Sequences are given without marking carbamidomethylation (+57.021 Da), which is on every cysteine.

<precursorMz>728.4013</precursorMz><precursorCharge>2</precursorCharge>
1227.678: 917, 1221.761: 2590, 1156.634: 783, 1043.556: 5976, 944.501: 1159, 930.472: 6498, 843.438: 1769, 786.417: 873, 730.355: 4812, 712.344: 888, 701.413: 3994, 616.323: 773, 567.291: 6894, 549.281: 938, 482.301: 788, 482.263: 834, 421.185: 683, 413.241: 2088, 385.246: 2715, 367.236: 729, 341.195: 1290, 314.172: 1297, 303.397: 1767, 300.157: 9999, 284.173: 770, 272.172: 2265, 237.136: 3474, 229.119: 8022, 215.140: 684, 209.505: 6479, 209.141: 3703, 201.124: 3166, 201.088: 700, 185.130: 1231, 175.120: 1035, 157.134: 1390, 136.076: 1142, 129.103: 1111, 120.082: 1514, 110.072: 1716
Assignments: 284.173 = y2 +HK, 341.195 = y3 +G, 567.291 = y5 +PE, 730.355 = y6 +Y, 843.438 = y7 +I, 930.472 = y8 +S, 1043.556 = y9 +L, 1156.634 = y10 +I, 1227.678 = y11 +A, 229.119 = b2 +VE, 300.157 = b3 +A, 413.241 = b4 +I, 129.103 = y1-H2O, 549.281 = y5-H2O, 712.344 = y6-H2O, 201.124 = a2, 385.246 = a4, 157.134 = int. AI-CO, 185.130 = int. AI, 201.088 = int. EA, 314.172 = int. EAI, 421.185 = int. PEGH, 110.072 = immonium H, 136.076 = immonium Y
Candidate: VEAILSIYPEGHK (0.99)
Molecular formula: C67H106N16O20
Precursor error: +7.6 ppm
Cleavages seen: 9 of 12
Source protein: GH08937p (ND-24, Q7JYN2)
Order not fixed by the main ion series: V1-E2, P9-E10, H12-K13

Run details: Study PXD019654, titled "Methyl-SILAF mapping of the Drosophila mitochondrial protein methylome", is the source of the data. The biological material was derived from Drosophila melanogaster. The study maps mitochondrial protein methylation in Drosophila larvae using stable isotope labelling of amino acids in flies (methyl-SILAF) on holidic food. These runs appear to test whether folate species contribute methyl groups to proteins: larvae were fed heavy-labelled serine and total lysates were compared with a background run. The peptides result from digestion with trypsin. Fragment ions were generated by HCD.